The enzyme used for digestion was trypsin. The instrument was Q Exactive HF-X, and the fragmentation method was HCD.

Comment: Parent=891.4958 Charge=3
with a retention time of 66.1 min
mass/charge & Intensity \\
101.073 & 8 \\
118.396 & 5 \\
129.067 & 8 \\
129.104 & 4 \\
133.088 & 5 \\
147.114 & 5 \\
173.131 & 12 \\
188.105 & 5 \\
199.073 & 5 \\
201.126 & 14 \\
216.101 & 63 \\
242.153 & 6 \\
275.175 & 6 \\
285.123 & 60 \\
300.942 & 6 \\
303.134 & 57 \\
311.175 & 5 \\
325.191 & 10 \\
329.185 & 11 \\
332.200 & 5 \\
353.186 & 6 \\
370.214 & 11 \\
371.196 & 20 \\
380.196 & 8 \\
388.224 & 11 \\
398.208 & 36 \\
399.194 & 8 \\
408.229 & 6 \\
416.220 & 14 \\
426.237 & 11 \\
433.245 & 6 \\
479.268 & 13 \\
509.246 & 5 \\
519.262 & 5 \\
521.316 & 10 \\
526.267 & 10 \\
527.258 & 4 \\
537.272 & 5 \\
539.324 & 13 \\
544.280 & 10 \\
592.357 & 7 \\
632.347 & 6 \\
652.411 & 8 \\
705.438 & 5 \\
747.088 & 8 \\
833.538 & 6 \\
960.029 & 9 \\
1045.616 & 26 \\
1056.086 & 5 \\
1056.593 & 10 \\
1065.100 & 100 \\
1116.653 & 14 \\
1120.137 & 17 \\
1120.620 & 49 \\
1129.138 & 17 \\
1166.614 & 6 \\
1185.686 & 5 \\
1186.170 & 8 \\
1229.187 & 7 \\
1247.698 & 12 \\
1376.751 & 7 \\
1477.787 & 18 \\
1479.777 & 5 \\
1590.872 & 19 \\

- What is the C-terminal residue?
  K, that is, lysine.

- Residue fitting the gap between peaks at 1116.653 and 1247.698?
  With a residue mass of 131.040, methionine (M) matches the gap of 131.045.

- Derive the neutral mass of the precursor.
  That works out to 2671.466 Da: (m/z − 1.00728) × 3.

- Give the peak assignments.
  {"y1": 147.114, "y2": 275.175, "y4": 479.268, "y5": 592.357, "y6": 705.438, "y7": 833.538, "y9": 1045.616, "y10": 1116.653, "y11": 1247.698, "y12": 1376.751, "y13": 1477.787, "y14": 1590.872, "y17^2": 960.029, "y19^2": 1065.100, "y20^2": 1129.138, "y21^2": 1185.686, "y22^2": 1229.187, "b2": 216.101, "b3": 303.134, "b4": 416.220, "b5": 544.280, "y1-H2O": 129.104, "y19-H2O^2": 1056.086, "y19-NH3^2": 1056.593, "y20-H2O^2": 1120.137, "y20-NH3^2": 1120.620, "b2-NH3": 199.073, "b3-H2O": 285.123, "b4-H2O": 398.208, "b4-NH3": 399.194, "b5-H2O": 526.267, "b5-NH3": 527.258, "a2": 188.105, "a4": 388.224, "int SI-CO": 173.131, "int SI": 201.126, "int IQ": 242.153, "int SIQ-H2O": 311.175, "int PLN": 325.191, "int SIQ": 329.185, "int SIQP": 426.237, "int PLNTI": 539.324, "int PLNTII": 652.411, "imm. Q": 101.073}

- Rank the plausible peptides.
  TNSIQPLNTIITEMAPDKLLGFQK
Chance of being right: 99%

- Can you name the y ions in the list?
  y1, y2, y4, y5, y6, y7, y9, y10, y11, y12, y13, y14, y17, y19, y20, y21 and y22.